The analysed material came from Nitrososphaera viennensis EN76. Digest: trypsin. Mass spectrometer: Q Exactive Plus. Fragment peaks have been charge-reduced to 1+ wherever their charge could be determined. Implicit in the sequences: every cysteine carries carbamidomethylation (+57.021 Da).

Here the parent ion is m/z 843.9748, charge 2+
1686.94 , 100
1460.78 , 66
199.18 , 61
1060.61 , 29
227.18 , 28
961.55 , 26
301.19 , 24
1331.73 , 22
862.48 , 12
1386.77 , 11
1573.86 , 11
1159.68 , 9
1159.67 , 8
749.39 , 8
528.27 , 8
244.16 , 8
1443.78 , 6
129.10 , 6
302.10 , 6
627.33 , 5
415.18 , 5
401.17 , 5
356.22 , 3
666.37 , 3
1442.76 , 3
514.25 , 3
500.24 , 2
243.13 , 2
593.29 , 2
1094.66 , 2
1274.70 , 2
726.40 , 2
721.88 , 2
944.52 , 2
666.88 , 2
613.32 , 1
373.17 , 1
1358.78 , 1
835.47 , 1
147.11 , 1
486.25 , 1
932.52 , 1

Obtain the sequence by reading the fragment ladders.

At charge 2+, a precursor m/z of 843.9748 gives a neutral mass of 1685.935 Da.

y ions in order from the C-terminus, measured from water plus a proton (19.018):
y1 147.11: +128.09 = K
y2 244.16: +97.05 = P
y3 301.19: +57.03 = G
y5 593.29: +292.10 = a mass that would fit E + Y
y6 749.39: +156.10 = R
y7 862.48: +113.09 = L/I
y8 961.55: +99.07 = V
y9 1060.61: +99.06 = V
y10 1159.68: +99.07 = V
y11 1274.70: +115.02 = D
y12 1331.73: +57.03 = G
y13 1460.78: +129.05 = E
y14 1573.86: +113.08 = L/I
Step from the final y ion to the whole peptide (MH+): 113.08 = L/I

b ladder, read from the N-terminal end, beginning with a proton (1.007):
b2 227.18: +226.17 = a gap consistent with L/I + L/I
b3 356.22: +129.04 = E
b5 528.27: +172.05 = a mass that would fit D + G
b6 627.33: +99.06 = V
b7 726.40: +99.07 = V
b(n) 1094.66: +368.26 = an unread stretch
b(n) 1386.77: +292.11 = a mass that would fit E + Y
b(n) 1443.78: +57.01 = G
What is left from the last b ion to MH+ less water: 225.15 = a mass that would fit K + P

Combined: LLEGDVVVLR<gap 292.11>GPK. These steps give only the mass of each gap. Each L may be isoleucine.

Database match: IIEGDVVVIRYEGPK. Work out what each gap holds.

292.11 Da is YE, whose residues add up to 292.106.
Peptide mass: 1685.935 Da (calculated).

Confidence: almost certain
Fragment annotation: 147.11 y1 +K; 244.16 y2 +P; 301.19 y3 +G; 593.29 y5 +YE; 749.39 y6 +R; 862.48 y7 +I; 961.55 y8 +V; 1060.61 y9 +V; 1159.68 y10 +V; 1274.70 y11 +D; 1331.73 y12 +G; 666.37 y12²⁺; 1460.78 y13 +E; 1573.86 y14 +I; 227.18 b2 +II; 356.22 b3 +E; 528.27 b5 +GD; 627.33 b6 +V; 726.40 b7 +V; 1094.66 b10 +VIR; 1386.77 b12 +YE; 1443.78 b13 +G; 129.10 y1-H2O; 944.52 y8-NH3; 1442.76 y13-H2O; 721.88 y13-H2O²⁺; 199.18 a2; 835.47 prec-NH3²⁺; 1686.94 prec; 243.13 IE internal; 302.10 EGD internal; 401.17 EGDV internal; 415.18 IEGD internal